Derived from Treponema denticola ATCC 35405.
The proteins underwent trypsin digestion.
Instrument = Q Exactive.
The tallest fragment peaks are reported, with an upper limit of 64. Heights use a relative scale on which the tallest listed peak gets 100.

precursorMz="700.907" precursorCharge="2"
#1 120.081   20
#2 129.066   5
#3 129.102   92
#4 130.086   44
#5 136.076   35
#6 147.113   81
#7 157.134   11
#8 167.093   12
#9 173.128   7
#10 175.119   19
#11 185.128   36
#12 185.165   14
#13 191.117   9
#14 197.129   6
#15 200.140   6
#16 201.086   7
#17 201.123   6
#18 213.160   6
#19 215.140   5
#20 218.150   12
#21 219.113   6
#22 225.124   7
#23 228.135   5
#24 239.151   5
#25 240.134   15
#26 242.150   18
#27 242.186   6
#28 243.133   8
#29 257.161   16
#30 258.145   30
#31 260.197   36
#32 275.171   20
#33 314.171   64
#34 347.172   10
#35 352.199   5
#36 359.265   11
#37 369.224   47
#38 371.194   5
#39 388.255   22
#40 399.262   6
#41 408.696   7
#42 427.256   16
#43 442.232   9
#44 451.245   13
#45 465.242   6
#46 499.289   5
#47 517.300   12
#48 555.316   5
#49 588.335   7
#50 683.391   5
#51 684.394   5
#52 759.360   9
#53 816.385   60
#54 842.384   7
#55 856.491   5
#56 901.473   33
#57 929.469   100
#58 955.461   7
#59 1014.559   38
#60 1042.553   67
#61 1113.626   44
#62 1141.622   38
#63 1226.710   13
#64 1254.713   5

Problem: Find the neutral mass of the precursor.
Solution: Neutral mass: 1399.799 Da; formula: (m/z − 1.00728) × 2.

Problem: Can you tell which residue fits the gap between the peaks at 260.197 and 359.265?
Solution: For a gap of 99.068, the match is valine (V), with residue mass 99.068.

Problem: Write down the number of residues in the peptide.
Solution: 13 residues.

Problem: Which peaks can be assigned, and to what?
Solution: {"y1-H2O": 129.10, "y1-NH3": 130.09, "y1": 147.11, "y2-H2O": 242.19, "y2": 260.20, "y3": 359.27, "b8^2+": 408.70, "b9^2+": 465.24, "b7": 759.36, "b8": 816.39, "a9": 901.47, "b9": 929.47, "a10": 1014.56, "b10": 1042.55, "a11": 1113.63, "b11": 1141.62, "a12": 1226.71, "b12": 1254.71}

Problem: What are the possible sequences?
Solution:
  ADRVTSEGIIVIK 0.99